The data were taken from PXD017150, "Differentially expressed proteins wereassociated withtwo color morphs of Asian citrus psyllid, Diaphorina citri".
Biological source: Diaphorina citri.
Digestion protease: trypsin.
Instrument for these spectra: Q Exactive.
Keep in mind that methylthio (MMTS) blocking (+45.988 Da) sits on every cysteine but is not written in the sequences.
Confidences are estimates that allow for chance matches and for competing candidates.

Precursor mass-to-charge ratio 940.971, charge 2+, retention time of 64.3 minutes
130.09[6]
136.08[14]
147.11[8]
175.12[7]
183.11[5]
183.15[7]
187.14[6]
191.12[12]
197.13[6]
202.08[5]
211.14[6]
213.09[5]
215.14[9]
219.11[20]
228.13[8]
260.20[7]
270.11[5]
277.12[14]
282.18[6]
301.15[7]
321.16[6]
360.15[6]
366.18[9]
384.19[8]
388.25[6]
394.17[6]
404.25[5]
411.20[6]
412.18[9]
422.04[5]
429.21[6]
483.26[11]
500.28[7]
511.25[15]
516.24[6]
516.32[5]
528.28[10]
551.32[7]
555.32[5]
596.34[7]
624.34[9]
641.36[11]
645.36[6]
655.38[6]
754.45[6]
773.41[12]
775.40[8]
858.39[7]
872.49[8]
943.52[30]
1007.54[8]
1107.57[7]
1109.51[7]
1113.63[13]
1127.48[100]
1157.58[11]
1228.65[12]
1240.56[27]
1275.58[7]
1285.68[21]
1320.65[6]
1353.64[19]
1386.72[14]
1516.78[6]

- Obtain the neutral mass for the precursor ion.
  The calculation (m/z − 1.00728) × 2 returns 1879.927 Da.

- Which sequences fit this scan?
  AGVSNVILPGDSCAFGSLK (0.99)

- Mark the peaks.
  147.11 [y1], 260.20 [y2], 404.25 [y4], 551.32 [y5], 858.39 [y8], 1127.48 [y11], 1240.56 [y12], 1353.64 [y13], 228.13 [b3], 429.21 [b5], 528.28 [b6], 641.36 [b7], 754.45 [b8], 130.09 [y1-17], 411.20 [b5-18], 412.18 [b5-17], 511.25 [b6-17], 500.28 [a6], 270.11 [internal PGD], 301.15 [internal VSN]